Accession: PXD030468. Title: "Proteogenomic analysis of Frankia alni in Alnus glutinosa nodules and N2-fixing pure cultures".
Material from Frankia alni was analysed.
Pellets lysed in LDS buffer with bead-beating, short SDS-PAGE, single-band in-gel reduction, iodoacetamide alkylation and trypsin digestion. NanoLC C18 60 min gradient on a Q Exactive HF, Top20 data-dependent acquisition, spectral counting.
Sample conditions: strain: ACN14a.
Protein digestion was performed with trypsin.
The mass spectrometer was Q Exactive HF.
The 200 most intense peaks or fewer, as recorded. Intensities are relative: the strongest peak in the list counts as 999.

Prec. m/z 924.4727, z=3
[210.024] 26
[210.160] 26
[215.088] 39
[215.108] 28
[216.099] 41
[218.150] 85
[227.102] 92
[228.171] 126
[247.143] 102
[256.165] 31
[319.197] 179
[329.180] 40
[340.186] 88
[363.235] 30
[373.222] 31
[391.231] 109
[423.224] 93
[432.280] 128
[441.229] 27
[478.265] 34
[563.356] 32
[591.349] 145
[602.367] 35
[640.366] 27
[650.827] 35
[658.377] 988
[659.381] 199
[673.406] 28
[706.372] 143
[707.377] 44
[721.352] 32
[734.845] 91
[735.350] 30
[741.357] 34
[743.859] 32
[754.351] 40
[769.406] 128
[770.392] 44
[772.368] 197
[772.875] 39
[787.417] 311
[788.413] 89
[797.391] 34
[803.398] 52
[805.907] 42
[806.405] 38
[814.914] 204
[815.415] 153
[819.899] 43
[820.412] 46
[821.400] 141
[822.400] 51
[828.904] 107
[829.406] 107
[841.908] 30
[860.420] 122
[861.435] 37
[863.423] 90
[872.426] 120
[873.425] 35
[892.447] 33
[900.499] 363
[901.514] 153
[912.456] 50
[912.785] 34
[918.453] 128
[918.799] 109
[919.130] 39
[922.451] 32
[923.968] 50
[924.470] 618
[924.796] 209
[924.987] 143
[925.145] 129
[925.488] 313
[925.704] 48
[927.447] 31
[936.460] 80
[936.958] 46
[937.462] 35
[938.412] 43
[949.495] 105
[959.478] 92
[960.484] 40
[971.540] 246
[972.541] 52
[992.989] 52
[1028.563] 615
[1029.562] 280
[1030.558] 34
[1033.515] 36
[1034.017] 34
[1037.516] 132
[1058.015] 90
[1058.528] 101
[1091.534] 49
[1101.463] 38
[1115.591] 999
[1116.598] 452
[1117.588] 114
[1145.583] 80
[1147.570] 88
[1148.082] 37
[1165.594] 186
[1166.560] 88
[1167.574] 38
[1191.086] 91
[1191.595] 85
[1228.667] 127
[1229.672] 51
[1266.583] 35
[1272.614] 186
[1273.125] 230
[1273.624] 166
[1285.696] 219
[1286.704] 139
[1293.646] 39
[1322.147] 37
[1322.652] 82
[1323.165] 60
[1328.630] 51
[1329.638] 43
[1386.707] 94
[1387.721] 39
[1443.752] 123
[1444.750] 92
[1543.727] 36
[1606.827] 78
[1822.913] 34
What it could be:
  KVYSLDDKSEYGTGLSGALEPELTAK: 99%
Mods: none
Molecular formula: C122H195N29O44
Theoretical neutral mass: 2770.3913 Da
Error: +1.8 ppm
Backbone bonds with an ion: 21 of 25
Organism: Frankia alni
Stretches of unproven order: S9-E10, G12-T13, P21-E22, A25-K26
Fragment matches:
1115.591,y11
658.377,y6
924.470,prec+++
1028.563,y10
1116.598,y11 iso1
900.499,y8
787.417,y7
1029.562,y10 iso1
971.540,y9
1273.125,y24++ iso1
1285.696,y13
924.796,prec+++ iso1
659.381,y6 iso1
772.368,b14++
1272.614,y24++
319.197,y3
1273.624,y24++ iso2
591.349,b5
706.372,b6
821.400,b7
1286.704,y13 iso1
769.406,y7-H2O
432.280,y4
918.453,prec-H2O+++
1228.667,y12
228.171,b2
1443.752,y15
872.426,b16++
391.231,b3
828.904,b15++
829.406,b15++ iso1
949.495,b8
1444.750,y15 iso1
227.102,int(EP)
734.845,b13-H2O++
1191.086,y23++
863.423,b16-H2O++
340.186,int(LEP)
1147.570,y22++
1191.595,y23++ iso1
218.150,y2
1322.652,y25++ iso1
936.460,b18++
1606.827,y16
1323.165,y25++ iso2
803.398,b7-H2O
972.541,y9 iso1
992.989,b19++
1229.672,y12 iso1
822.400,b7 iso1
1328.630,b11
936.958,b18++ iso1
770.392,y7-NH3
707.377,b6 iso1
819.899,b15-H2O++
1329.638,b11 iso1
216.099,int(GTG)
329.180,int(GTGL)
772.875,b14++ iso1
1322.147,y25++
1148.082,y22++ iso1
1033.515,y20++
1543.727,b14
937.462,b18++ iso2
1034.017,y20++ iso1
1030.558,y10 iso2
478.265,b4
1822.913,y18
563.356,a5
743.859,b13++
927.447,b18-H2O++
373.222,b3-H2O
363.235,a3
735.350,b13-H2O++ iso1
640.366,y6-H2O
210.160,b2-H2O